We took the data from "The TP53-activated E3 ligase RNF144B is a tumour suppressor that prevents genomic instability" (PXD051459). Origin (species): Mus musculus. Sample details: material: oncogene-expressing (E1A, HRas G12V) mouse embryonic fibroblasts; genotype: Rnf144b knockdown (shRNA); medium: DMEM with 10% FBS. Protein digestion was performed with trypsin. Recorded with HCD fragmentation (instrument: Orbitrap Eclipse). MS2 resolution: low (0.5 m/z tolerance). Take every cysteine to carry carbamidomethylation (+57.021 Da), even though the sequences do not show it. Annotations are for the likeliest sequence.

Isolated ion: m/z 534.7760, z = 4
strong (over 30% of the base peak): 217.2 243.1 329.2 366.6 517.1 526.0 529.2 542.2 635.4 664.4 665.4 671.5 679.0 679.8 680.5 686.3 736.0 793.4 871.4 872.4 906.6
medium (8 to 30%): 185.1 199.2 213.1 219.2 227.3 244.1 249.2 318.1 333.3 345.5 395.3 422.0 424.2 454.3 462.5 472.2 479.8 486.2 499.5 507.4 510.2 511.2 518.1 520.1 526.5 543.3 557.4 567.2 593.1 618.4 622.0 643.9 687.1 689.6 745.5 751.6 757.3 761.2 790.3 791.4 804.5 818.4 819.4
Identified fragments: 199.2 = y3 2+, 454.3 = y4, 664.4 = y6, 906.6 = y8, 761.2 = y14 2+, 804.5 = y15 2+, 472.2 = b4, 529.2 = b5, 818.4 = b8, 680.5 = b13 2+, 511.2 = b5-H2O, 567.2 = y5 or y10 2+
Top hit: SSHCGSSN(+0.98)SVLLELPIGLHK [0.65]; or SSHCGSSNSVLLELPIGLHK picked at isotope +1 [0.10]; or another sequence or form [0.25]
Measured neutral mass: 2135.075 Da